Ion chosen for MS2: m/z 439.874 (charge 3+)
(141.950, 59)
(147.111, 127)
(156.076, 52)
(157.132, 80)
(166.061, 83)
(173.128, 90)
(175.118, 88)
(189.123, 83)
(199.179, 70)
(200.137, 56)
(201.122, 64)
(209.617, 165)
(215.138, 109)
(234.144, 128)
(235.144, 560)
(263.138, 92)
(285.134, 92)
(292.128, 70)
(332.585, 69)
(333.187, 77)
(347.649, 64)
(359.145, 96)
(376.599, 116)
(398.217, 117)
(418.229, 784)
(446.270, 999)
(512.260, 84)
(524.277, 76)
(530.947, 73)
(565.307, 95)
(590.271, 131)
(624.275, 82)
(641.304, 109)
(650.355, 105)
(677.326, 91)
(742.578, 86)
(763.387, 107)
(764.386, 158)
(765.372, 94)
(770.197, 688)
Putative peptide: FHLNESGDPSSK
P(correct): 99%
Mods: none
Elemental formula: C56H84N16O21
Calculated mass: 1316.5997 Da
Matched intensity: 29%
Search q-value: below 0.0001
Neutral mass: 1316.600 Da
What each peak is: 147.111 y1; 209.617 y4²⁺; 234.144 y2; 285.134 b2; 398.217 b3; 418.229 y4; 512.260 b4; 590.271 y6; 624.275 b5-NH3; 641.304 b5

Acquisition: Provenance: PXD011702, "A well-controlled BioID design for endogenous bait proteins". Species sampled: Homo sapiens. Proteolytic enzyme: trypsin. Mass spectrometer used: Q Exactive. Fragments with a clear isotope pattern were recalculated as singly charged ions.